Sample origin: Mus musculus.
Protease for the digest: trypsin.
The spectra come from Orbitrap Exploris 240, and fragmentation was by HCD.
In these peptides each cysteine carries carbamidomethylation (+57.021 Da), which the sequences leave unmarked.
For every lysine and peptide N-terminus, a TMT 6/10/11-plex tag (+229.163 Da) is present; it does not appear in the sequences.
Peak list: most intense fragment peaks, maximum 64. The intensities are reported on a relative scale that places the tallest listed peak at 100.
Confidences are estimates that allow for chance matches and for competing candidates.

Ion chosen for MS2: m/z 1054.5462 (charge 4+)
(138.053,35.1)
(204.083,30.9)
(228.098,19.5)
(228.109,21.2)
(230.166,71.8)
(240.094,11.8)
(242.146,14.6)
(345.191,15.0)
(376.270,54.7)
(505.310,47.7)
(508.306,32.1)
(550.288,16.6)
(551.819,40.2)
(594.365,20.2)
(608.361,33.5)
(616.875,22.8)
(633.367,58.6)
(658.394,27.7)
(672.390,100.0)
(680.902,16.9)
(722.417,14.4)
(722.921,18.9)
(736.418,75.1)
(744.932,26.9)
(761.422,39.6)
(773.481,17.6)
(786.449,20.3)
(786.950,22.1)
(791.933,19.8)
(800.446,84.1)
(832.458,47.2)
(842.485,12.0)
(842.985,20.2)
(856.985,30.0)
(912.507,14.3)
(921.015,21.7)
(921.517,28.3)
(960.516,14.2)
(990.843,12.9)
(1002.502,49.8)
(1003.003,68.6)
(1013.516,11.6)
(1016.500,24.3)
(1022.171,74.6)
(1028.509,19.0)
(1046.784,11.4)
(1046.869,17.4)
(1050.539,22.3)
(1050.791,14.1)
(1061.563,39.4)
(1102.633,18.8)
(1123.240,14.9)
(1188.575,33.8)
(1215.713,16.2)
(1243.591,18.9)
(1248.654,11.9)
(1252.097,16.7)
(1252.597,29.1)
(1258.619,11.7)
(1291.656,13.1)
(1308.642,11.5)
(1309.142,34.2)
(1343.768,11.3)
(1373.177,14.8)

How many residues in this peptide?
32 amino acid residues.

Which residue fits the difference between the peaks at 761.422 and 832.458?
Subtraction gives 71.036, which matches the residue mass of alanine (A) (71.037).

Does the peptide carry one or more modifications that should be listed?
Modifications to report: none.

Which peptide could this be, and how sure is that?
DAKLESLQQQLQAANDARDNAQTSVTQAQQEK (very high, 99%)

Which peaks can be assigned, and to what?
230.166 tag ion, 242.146 LQ internal, 345.191 b1, 376.270 y1, 505.310 y2, 508.306 b5++, 551.819 b6++, 608.361 b7++, 633.367 y3, 672.390 b8++, 736.418 b9++, 761.422 y4, 773.481 b3, 791.933 b10-NH3++, 800.446 b10++, 832.458 y5, 856.985 b11++, 912.507 b12-NH3++, 921.015 b12++, 921.517 b12++ iso1, 960.516 y6, 1002.502 y16++, 1003.003 y16++ iso1, 1061.563 y7, 1102.633 b6, 1215.713 b7, 1243.591 y21-NH3++, 1252.097 y21++, 1252.597 y21++ iso1, 1308.642 y22++, 1309.142 y22++ iso1, 1343.768 b8

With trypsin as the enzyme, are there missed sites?
It contains 2, located after K3 and R18.